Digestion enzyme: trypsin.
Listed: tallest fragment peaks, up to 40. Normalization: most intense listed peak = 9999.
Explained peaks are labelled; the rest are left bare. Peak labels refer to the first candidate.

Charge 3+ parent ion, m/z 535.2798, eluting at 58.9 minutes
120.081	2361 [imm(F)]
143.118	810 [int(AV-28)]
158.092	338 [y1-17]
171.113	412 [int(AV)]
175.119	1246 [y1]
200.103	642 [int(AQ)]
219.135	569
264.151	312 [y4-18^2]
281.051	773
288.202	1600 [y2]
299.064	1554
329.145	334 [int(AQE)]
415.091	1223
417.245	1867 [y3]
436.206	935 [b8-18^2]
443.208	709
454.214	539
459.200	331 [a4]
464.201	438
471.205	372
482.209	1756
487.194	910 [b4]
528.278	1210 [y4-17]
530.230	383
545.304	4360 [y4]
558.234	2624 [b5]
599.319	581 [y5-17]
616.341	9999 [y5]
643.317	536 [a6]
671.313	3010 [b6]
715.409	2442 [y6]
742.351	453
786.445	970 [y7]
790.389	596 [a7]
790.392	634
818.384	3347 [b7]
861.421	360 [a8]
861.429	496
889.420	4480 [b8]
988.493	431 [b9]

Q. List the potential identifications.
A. SDFHALFAVAQELR
Confidence: firm, 99%
Alternatives: none in contention

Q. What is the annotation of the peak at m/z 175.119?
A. Assignment for m/z 175.119: y1, i.e. the last residue (R), charge 1+.